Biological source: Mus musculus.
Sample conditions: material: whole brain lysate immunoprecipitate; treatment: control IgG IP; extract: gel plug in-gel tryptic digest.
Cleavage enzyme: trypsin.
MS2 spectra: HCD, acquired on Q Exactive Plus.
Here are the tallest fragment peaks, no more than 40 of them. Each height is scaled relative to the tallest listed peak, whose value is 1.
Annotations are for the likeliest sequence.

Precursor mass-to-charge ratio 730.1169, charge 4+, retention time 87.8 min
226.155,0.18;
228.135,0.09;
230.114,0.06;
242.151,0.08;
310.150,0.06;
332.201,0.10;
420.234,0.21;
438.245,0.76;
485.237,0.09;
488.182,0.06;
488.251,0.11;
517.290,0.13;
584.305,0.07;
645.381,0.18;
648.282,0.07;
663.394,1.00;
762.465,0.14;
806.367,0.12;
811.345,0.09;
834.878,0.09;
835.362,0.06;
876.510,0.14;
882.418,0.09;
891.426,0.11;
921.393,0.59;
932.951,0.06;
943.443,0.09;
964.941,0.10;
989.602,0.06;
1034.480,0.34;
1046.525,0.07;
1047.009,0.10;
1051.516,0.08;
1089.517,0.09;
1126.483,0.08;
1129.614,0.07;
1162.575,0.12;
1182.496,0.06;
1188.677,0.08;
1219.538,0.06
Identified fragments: 226.155 -> int PK, 228.135 -> int LN, 332.201 -> y6^2, 420.234 -> y4-18, 438.245 -> y4, 517.290 -> int PKPGH, 663.394 -> y6, 762.465 -> y7, 806.367 -> b6, 834.878 -> b13^2, 876.510 -> y8, 882.418 -> b14-18^2, 891.426 -> b14^2, 921.393 -> b7, 964.941 -> b15^2, 989.602 -> y9, 1034.480 -> b8, 1162.575 -> b9
Proposed peptide: LEERYDDLKEEM[Oxidation]TLM[Oxidation]LNVPKPGHK (confidence 90%)
Calculated mass: 2916.4361 Da
Matched intensity: 71%
Bonds covered: 11 of 23
From protein: Unconventional myosin-Va (Myo5a, Q99104)
Location: 1088-1111
Precursor neutral mass: 2916.438 Da
Residues the ladder does not order: L1-D6, E10-T13, P19-K20, P21-K24